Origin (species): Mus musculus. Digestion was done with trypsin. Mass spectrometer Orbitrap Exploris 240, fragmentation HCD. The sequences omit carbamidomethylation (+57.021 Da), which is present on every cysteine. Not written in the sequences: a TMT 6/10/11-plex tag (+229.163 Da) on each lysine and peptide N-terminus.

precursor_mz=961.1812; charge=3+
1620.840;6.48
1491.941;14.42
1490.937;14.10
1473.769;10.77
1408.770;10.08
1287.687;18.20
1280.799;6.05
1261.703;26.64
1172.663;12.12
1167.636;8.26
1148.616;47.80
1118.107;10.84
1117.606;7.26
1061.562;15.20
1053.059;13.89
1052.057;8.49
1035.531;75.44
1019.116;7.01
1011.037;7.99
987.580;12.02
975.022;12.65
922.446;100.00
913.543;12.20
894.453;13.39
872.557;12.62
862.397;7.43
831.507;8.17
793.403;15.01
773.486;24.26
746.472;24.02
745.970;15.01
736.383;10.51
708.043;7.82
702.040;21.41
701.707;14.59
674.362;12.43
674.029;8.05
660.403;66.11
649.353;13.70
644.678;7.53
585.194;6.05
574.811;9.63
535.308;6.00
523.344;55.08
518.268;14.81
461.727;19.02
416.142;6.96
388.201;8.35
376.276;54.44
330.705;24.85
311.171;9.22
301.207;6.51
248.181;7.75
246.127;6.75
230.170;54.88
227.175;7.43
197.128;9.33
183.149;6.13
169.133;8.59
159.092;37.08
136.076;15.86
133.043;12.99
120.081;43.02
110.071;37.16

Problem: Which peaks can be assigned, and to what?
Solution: 110.07 = imm H, 120.08 = imm F, 159.09 = imm W, 227.18 = int LL, 230.17 = whole tag, 301.21 = b1, 330.71 = y3^2, 376.28 = y1, 416.14 = int DGQD, 523.34 = y2, 535.31 = b3, 649.35 = b4, 660.40 = y3, 736.38 = b5, 773.49 = y4, 793.40 = b6, 872.56 = y5, 894.45 = a7, 922.45 = b7, 987.58 = y6, 1035.53 = b8, 1148.62 = b9, 1172.66 = y8, 1261.70 = b10, 1287.69 = y9, 1408.77 = b11, 1473.77 = y10, 1620.84 = y11

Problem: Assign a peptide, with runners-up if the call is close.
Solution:
  ASFNSGELLLFWDGQDVIHFK - 0.99

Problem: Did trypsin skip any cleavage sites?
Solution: The peptide contains none.

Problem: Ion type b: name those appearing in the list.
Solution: b1, b3, b4, b5, b6, b7, b8, b9, b10 and b11.

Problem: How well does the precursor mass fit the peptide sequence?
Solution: A theoretical m/z of 961.1811 puts the error at +0.1 ppm.

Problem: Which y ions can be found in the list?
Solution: y1, y2, y3, y4, y5, y6, y8, y9, y10 and y11.